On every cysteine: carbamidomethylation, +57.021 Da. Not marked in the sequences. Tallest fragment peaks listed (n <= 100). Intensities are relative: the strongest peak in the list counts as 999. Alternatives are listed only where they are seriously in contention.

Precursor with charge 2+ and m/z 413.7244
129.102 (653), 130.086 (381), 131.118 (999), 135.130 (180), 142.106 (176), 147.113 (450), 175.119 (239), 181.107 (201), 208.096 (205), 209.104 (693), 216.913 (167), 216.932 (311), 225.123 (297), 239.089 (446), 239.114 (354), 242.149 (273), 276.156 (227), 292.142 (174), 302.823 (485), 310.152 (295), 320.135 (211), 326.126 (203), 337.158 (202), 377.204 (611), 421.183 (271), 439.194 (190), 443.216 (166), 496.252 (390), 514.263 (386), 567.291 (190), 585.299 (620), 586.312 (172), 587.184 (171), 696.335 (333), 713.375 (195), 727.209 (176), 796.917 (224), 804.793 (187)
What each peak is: 147.113 y1 | 276.156 y2 | 377.204 y3 | 514.263 y4 | 585.299 y5 | 242.149 b2 | 129.102 y1-H2O | 130.086 y1-NH3 | 496.252 y4-H2O | 567.291 y5-H2O | 696.335 y6-NH3 | 225.123 b2-NH3 | 292.142 int AHT-H2O | 310.152 int AHT | 439.194 int AHTE
ID: LQAHTEK (secure, 99%)
PTMs: none; Calculated monoisotopic mass: 825.4345 Da; Precursor mass error: -0.3 ppm; Intensity explained: 45%; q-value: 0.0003; Protein: Agmatinase (speB, B4F1A3); Location: 107-113; Taxon: Proteus mirabilis; Order not shown by the fragments: L1-Q2

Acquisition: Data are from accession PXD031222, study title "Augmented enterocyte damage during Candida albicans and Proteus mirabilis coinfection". The study covers Candida albicans and Proteus mirabilis HI4320. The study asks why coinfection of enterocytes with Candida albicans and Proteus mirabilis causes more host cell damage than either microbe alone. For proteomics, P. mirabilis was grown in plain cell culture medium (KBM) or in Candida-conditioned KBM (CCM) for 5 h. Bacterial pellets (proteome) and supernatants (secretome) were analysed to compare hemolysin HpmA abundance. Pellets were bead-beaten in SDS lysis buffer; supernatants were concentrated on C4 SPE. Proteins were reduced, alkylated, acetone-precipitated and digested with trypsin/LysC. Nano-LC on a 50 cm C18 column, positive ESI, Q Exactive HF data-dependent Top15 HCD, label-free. Sample details: strain: HI4320; medium: KBM cell culture medium; treatment: none (unconditioned medium); time: 5 h. Proteolytic enzyme: trypsin. The mass spectrometer was Q Exactive HF.